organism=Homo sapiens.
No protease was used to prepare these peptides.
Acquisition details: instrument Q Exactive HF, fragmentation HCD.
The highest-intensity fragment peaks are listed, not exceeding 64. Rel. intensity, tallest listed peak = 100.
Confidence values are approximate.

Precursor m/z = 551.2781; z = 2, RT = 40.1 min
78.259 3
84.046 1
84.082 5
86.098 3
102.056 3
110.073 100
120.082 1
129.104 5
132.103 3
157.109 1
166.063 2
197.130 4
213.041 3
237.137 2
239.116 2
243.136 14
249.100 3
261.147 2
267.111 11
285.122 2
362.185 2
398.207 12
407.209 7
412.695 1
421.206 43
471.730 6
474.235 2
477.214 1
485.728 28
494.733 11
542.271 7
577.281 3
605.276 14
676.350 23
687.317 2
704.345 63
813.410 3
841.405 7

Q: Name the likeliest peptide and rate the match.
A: RETSMVHEL
Confidence in the match: 99%

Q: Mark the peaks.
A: Imm-H = 110.073, b6 = 704.345, b7 2+ = 421.206, b8 2+ = 485.728, a6 = 676.350, y2-H2O = 243.136, b5 = 605.276, y3 = 398.207, int. HE = 267.111, b7 = 841.405, precursor-H2O 2+ = 542.271, a7 = 813.410, int. HE-H2O = 249.100, y1 = 132.103, Imm-E = 102.056, Imm-L/I = 86.098, a5 = 577.281, b6-NH3 = 687.317, int. HE-CO = 239.116, int. VH = 237.137, y2 = 261.147, b4 = 474.235, b7-NH3 2+ = 412.695, b8-NH3 2+ = 477.214, Imm-E-H2O = 84.046

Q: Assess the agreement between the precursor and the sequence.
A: With a calculated m/z of 551.2715, the error comes to +12.0 ppm.